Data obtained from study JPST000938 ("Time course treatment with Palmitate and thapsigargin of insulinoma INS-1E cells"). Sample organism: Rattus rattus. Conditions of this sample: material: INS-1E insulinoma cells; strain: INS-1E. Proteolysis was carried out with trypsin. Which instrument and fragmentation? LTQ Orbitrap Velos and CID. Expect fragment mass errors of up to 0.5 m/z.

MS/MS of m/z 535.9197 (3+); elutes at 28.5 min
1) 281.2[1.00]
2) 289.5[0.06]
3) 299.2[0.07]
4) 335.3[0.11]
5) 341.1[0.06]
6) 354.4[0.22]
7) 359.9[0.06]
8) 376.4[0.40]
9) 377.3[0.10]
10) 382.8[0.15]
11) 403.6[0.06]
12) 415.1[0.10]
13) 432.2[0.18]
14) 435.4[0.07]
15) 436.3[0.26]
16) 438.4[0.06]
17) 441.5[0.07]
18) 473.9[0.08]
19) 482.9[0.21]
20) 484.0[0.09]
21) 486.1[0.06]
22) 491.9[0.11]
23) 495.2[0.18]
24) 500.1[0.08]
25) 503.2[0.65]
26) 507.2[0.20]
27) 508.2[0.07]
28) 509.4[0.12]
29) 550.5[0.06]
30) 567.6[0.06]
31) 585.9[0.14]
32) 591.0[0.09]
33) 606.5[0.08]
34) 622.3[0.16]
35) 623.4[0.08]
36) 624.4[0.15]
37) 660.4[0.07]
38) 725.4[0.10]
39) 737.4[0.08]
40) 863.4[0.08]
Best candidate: (+304.21)-AFTTGSDDATC(+57.02)R
Confidence: 0.99
Chemical formula: C58[13C]7H104N19[15N]O25S; Monoisotopic mass: 1604.7407 Da; Explained intensity: 45%; Cleavages seen: 8 of 11; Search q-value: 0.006; Cleavage: one end was not made by the enzyme; Order not fixed by the main ion series: F2-T3, G5-S6, C11-R12
Ion assignments: 335.3: y2; 436.3: y3; 507.2: y4; 622.3: y5; 737.4: y6; 441.5: y8²⁺; 491.9: y9²⁺; 376.4: b1; 624.4: b3; 725.4: b4; 435.4: b6²⁺; 550.5: b8²⁺; 585.9: b9²⁺; 863.4: y8-H2O; 432.2: y8-H2O²⁺; 482.9: y9-H2O²⁺; 606.5: b3-H2O; 377.3: b1+i; 508.2: y4+i; 623.4: y5+i